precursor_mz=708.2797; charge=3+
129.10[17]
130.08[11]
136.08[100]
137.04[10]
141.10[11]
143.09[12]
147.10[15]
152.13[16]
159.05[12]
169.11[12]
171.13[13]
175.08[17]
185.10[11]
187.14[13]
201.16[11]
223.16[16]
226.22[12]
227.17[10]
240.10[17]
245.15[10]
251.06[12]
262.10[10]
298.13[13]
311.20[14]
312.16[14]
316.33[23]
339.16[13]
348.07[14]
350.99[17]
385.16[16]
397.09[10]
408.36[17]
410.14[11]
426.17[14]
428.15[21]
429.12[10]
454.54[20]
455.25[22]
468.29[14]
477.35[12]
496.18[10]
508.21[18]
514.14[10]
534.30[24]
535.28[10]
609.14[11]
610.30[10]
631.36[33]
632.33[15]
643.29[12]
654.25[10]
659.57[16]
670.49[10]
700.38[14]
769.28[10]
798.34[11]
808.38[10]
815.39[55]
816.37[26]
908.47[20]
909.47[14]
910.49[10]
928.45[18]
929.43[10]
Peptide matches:
  VAS(+79.97)VEEGDETLDS(+79.97)PGSQSR 95%
Modified residues: phosphorylation on S3 and phosphorylation on S13 | Chemical formula: C78H129N23O42P2 | Theoretical neutral mass: 2121.8141 Da | Mass error: +1.5 ppm | Explained intensity: 31% | Cleavages seen: 7 of 18 | Protein match: 1-phosphatidylinositol 4,5-bisphosphate phosphodiesterase eta-2 (Plch2, A2AP18) | Location: 674-692 | Neutral mass: 2121.817 Da | Order taken from the database: V1-A2, S3-D12, S16-Q17
Peak identities:
a2 143.09
b2 171.13
y1 175.08
b3-H3PO4 240.10
y2 262.10
b4-H3PO4 339.16
b5-H3PO4 468.29
y4 477.35
y5 534.30
y5 iso1 535.28
y6 631.36
y6 iso1 632.33
b7-H3PO4 or b12-H2O^2 654.25
y7-H3PO4 700.38
b8-H3PO4 769.28
y7 798.34
y8-H3PO4 815.39
y8-H3PO4 iso1 816.37

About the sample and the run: The material is from Mus musculus. Instrument = Orbitrap Fusion Lumos. The fragment scans are low resolution (about ±0.5 m/z).